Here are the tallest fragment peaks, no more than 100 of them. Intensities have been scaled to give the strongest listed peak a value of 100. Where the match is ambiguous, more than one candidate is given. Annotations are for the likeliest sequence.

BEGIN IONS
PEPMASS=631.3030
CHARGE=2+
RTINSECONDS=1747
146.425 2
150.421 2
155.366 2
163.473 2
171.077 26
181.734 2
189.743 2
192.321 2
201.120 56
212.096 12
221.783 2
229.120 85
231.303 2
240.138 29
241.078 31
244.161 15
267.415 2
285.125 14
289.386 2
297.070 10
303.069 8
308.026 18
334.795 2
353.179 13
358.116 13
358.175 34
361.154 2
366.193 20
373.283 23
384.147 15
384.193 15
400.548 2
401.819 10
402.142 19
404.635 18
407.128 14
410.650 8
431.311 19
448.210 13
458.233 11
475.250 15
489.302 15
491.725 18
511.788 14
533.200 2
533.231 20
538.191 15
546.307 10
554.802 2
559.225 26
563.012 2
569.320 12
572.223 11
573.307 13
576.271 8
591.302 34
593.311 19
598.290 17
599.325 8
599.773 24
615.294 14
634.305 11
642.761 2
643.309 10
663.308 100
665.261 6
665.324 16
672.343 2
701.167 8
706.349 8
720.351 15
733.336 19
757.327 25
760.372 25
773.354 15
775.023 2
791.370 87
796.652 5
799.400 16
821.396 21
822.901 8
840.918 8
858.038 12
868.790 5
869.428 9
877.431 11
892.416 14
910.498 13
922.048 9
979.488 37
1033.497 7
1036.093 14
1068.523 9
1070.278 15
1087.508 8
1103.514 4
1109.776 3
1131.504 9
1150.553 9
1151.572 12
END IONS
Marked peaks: y4 (448.210) | y5 (576.271) | y6 (663.308) | y7 (791.370) | y9 (1033.497) | b2 (229.120) | b10 (1087.508) | y7-H2O (773.354) | a2 (201.120)
Matches:
1. DLELQSQGESR: 98%
Modified residues: none
Formula: C50H84N16O22
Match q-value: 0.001
Measured neutral mass: 1260.591 Da
Termini: one end was not made by the enzyme

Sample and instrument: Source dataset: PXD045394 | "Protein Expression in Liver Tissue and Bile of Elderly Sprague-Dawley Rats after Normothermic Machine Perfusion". Taxon: Rattus norvegicus. Sample details: strain: Sprague-Dawley; material: liver tissue. The protease used was trypsin. Data were collected on impact II.